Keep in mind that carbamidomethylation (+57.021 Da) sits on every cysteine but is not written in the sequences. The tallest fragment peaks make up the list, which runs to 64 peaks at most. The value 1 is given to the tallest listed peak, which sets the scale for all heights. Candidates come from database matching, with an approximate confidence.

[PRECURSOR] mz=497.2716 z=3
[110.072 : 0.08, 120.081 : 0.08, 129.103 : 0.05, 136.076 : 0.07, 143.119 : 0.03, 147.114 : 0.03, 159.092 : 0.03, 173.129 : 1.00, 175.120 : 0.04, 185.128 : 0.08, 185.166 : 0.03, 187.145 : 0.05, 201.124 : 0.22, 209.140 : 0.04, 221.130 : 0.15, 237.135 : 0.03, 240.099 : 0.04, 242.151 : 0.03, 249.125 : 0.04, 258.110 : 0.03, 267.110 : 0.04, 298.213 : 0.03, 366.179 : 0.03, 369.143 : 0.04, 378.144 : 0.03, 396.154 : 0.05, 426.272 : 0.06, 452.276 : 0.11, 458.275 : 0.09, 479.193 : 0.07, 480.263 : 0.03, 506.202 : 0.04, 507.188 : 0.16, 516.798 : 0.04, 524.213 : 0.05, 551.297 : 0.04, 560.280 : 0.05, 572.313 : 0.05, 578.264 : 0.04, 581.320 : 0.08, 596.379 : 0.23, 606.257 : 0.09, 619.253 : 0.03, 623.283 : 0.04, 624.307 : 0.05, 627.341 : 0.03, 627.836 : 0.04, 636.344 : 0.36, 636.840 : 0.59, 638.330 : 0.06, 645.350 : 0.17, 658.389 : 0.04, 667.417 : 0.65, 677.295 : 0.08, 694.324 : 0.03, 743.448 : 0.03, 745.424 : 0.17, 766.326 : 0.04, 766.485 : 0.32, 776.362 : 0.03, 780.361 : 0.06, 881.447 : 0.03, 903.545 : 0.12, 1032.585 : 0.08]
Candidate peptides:
- SLQEEHVAVAQLR[Label:13C(6)15N(4)] (almost certain)
PTMs: a heavy SILAC label on R13
Elemental formula: C57[13C]6H106N16[15N]4O21
Calculated mass: 1488.7924 Da
Precursor mass error: +0.4 ppm
Intensity explained: 70%
Bond coverage: 10 of 12
Species: Homo sapiens
Residues whose order the peaks leave open: S1-L2, V9-A10
Matched peaks:
[110.072 : 0.08 imm H, 120.081 : 0.08 ?, 129.103 : 0.05 ?, 136.076 : 0.07 ?, 143.119 : 0.03 ?, 147.114 : 0.03 ?, 159.092 : 0.03 ?, 173.129 : 1.00 a2, 175.120 : 0.04 ?, 185.128 : 0.08 y1, 185.166 : 0.03 ?, 187.145 : 0.05 ?, 201.124 : 0.22 b2, 209.140 : 0.04 internal HV-CO, 221.130 : 0.15 ?, 237.135 : 0.03 internal HV, 240.099 : 0.04 internal QE-H2O, 242.151 : 0.03 internal LQ, 249.125 : 0.04 ?, 258.110 : 0.03 internal QE, 267.110 : 0.04 internal EH, 298.213 : 0.03 y2, 366.179 : 0.03 internal EHV, 369.143 : 0.04 ?, 378.144 : 0.03 internal EEH-H2O, 396.154 : 0.05 internal EEH, 426.272 : 0.06 y3, 452.276 : 0.11 y8++, 458.275 : 0.09 ?, 479.193 : 0.07 ?, 480.263 : 0.03 ?, 506.202 : 0.04 ?, 507.188 : 0.16 ?, 516.798 : 0.04 y9++, 524.213 : 0.05 internal QEEH, 551.297 : 0.04 ?, 560.280 : 0.05 ?, 572.313 : 0.05 y10-H2O++, 578.264 : 0.04 ?, 581.320 : 0.08 y10++, 596.379 : 0.23 y5, 606.257 : 0.09 ?, 619.253 : 0.03 ?, 623.283 : 0.04 ?, 624.307 : 0.05 ?, 627.341 : 0.03 ?, 627.836 : 0.04 ?, 636.344 : 0.36 y11-H2O++, 636.840 : 0.59 y11-NH3++, 638.330 : 0.06 ?, 645.350 : 0.17 y11++, 658.389 : 0.04 ?, 667.417 : 0.65 y6, 677.295 : 0.08 ?, 694.324 : 0.03 ?, 743.448 : 0.03 ?, 745.424 : 0.17 ?, 766.326 : 0.04 ?, 766.485 : 0.32 y7, 776.362 : 0.03 ?, 780.361 : 0.06 ?, 881.447 : 0.03 ?, 903.545 : 0.12 y8, 1032.585 : 0.08 y9]

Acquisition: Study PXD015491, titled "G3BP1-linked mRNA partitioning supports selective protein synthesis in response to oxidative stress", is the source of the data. Organism of origin: Homo sapiens. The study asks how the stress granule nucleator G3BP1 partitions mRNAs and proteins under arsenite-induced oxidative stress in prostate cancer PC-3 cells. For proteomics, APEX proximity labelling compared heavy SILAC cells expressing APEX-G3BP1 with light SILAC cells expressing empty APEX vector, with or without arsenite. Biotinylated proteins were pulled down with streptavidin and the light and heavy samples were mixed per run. Sample details: strain: PC-3; material: cells; extract: streptavidin pull-down of APEX-biotinylated proteins; silac mix: light empty-vector APEX control and heavy APEX-G3BP1. Enzymatic digestion was performed using trypsin. MS/MS on Orbitrap Fusion Lumos, fragmentation by HCD.